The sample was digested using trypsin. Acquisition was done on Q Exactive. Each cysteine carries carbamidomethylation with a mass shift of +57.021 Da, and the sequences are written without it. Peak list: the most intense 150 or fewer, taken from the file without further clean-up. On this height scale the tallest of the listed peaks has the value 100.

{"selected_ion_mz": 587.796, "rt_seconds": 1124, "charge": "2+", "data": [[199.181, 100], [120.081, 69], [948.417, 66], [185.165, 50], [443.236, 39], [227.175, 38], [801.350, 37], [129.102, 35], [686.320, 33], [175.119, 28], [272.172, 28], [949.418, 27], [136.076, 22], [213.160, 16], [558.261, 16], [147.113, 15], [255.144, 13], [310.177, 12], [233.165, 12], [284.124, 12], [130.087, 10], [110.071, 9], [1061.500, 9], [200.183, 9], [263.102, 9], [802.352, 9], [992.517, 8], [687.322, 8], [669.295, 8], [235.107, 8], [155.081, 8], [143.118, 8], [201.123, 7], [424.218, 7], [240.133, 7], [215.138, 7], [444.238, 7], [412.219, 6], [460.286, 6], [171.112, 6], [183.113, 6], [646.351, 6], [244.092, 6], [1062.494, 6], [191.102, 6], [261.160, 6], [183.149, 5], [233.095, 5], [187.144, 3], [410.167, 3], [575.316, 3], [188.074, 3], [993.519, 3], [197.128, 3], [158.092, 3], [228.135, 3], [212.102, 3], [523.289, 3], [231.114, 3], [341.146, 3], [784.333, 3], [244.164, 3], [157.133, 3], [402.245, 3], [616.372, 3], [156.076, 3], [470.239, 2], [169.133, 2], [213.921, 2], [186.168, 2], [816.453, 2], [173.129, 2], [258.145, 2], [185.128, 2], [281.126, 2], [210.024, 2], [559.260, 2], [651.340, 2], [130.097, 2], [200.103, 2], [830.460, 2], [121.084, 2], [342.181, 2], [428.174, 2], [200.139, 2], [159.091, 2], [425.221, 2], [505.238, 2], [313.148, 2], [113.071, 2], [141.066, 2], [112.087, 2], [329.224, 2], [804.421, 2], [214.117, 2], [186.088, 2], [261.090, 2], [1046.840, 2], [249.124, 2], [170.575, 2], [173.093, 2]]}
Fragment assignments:
* 175.119 = y1+
* 272.172 = y2+
* 443.236 = y4+
* 558.261 = y5+
* 686.320 = y6+
* 801.350 = y7+
* 948.417 = y8+
* 1061.500 = y9+
* 227.175 = b2+
* 158.092 = y1-NH3+
* 255.144 = y2-NH3+
* 669.295 = y6-NH3+
* 199.181 = a2+
* 212.102 = internal-NP
* 233.165 = internal-LF-CO
* 235.107 = internal-FD-CO
* 244.092 = internal-DQ
* 261.160 = internal-LF
* 263.102 = internal-FD
* 112.087 = R-NH3 immonium
* 120.081 = F immonium
* 121.084 = F immonium isotope
* 200.183 = a2+ isotope
* 444.238 = y4+ isotope
* 559.260 = y5+ isotope
* 687.322 = y6+ isotope
* 802.352 = y7+ isotope
* 949.418 = y8+ isotope
* 1062.494 = y9+ isotope
Best match: ILFDQDGNPR [99%]
Modified residues: none | Elemental formula: C51H79N15O17 | Matched intensity: 61% | Bond coverage: 8 of 9 | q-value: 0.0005 | Precursor neutral mass: 1173.577 Da | Order not fixed by the main ion series: G7-N8